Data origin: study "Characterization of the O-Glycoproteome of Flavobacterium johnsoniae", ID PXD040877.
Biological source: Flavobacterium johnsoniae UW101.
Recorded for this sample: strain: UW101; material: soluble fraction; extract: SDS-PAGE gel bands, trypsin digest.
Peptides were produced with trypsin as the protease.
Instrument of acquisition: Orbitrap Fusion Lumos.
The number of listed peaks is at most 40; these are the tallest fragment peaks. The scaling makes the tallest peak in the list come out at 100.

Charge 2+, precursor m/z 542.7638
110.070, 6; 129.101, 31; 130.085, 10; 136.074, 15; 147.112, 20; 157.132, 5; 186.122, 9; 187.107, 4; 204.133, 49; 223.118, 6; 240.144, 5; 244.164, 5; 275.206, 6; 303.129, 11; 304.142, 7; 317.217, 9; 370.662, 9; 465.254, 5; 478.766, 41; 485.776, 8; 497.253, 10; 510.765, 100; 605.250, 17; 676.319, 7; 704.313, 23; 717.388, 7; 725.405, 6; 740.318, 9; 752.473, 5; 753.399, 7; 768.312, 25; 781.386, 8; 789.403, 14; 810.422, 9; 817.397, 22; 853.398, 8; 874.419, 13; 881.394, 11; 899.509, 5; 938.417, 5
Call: M(+15.99)RPGM(+15.99)YIGK
Probability correct: 99%
Competing matches: none close
Chemical formula: C46H77N13O13S2 | Matched intensity: 73% | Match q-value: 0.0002 | Precursor neutral mass: 1083.513 Da
Peak annotations:
110.070, 6 unassigned; 129.101, 31 y1-H2O; 130.085, 10 y1-NH3; 136.074, 15 imm. Y; 147.112, 20 y1; 157.132, 5 unassigned; 186.122, 9 y2-H2O; 187.107, 4 y2-NH3; 204.133, 49 y2; 223.118, 6 unassigned; 240.144, 5 b2-CH4SO; 244.164, 5 unassigned; 275.206, 6 unassigned; 303.129, 11 b5++; 304.142, 7 b2; 317.217, 9 y3; 370.662, 9 unassigned; 465.254, 5 unassigned; 478.766, 41 unassigned; 485.776, 8 unassigned; 497.253, 10 unassigned; 510.765, 100 precursor-CH4SO++; 605.250, 17 b5; 676.319, 7 unassigned; 704.313, 23 b6-CH4SO; 717.388, 7 y7-CH4SO; 725.405, 6 unassigned; 740.318, 9 a6; 752.473, 5 unassigned; 753.399, 7 unassigned; 768.312, 25 b6; 781.386, 8 y7; 789.403, 14 unassigned; 810.422, 9 unassigned; 817.397, 22 b7-CH4SO; 853.398, 8 a7; 874.419, 13 b8-CH4SO; 881.394, 11 b7; 899.509, 5 unassigned; 938.417, 5 b8